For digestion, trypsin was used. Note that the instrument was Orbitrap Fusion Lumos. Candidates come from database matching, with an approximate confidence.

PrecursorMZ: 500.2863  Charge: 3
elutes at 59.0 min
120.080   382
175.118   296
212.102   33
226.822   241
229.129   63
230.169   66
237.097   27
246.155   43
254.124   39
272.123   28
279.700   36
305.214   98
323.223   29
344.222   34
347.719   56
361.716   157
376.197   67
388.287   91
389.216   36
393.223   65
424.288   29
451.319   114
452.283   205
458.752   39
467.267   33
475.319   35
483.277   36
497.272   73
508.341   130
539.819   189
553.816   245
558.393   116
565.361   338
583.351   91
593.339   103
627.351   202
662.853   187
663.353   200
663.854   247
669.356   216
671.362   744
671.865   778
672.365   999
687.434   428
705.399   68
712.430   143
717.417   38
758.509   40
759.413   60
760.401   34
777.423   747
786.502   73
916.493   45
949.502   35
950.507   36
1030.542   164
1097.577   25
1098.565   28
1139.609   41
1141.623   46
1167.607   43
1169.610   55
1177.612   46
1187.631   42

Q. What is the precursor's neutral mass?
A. That works out to 1497.837 Da: (m/z − 1.00728) × 3.

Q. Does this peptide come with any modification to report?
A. Yes - a TMTpro tag on the N-terminus.

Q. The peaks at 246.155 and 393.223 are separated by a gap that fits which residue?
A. Between the peaks lies a gap of 147.068, matching phenylalanine (F), for which the residue mass is 147.068.

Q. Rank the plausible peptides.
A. {"[TMTpro]-FNRPSSLFAR": "very high"}

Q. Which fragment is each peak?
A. y7 777.423, immonium F 120.080, y1 175.118, b7^2 553.816, b1 452.283, b8^2 627.351, y9-NH3 1030.542, b3^2 361.716, y5 593.339, tag ion 305.214, b6^2 497.272, b3-NH3 705.399, y3-NH3 376.197, y3 393.223, y2-NH3 229.129, y7-H2O 759.413, y8-NH3 916.493, y2 246.155, y8-NH3^2 458.752, y7^2 389.216, y7-NH3 760.401, y8^2 467.267, a1 424.288, int(PSS) 272.123

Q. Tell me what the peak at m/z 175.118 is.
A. The m/z 175.118 peak is y1, meaning the last residue (R), charge 1+.

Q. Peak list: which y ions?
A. y1, y2, y3, y5, y7 and y8.

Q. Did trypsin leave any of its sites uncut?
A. Missed cleavages: none.